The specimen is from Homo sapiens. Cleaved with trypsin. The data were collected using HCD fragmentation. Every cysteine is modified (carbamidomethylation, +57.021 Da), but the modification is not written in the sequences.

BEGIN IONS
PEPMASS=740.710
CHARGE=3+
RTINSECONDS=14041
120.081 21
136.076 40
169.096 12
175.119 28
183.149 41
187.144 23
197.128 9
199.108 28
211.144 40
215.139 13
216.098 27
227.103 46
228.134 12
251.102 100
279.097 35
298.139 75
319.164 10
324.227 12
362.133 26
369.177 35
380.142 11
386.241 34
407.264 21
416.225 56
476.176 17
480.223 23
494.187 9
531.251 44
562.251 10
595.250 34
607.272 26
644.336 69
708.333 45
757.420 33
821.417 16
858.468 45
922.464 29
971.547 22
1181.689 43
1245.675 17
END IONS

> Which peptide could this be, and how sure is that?
* DYTNLPEAAPLLTILDM(ox)SAR	0.99

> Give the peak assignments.
175.119 (y1+); 480.223 (y4+); 595.250 (y5+); 708.333 (y6+); 821.417 (y7+); 922.464 (y8+); 1245.675 (y11+); 279.097 (b2+); 380.142 (b3+); 494.187 (b4+); 607.272 (b5+); 416.225 (y4-CH4SO+); 531.251 (y5-CH4SO+); 644.336 (y6-CH4SO+); 757.420 (y7-CH4SO+); 858.468 (y8-CH4SO+); 971.547 (y9-CH4SO+); 1181.689 (y11-CH4SO+); 362.133 (b3-H2O+); 476.176 (b4-H2O+); 251.102 (a2+); 298.139 (int. PEA); 324.227 (int. PLL); 369.177 (int. PEAA); 136.076 (immonium Y)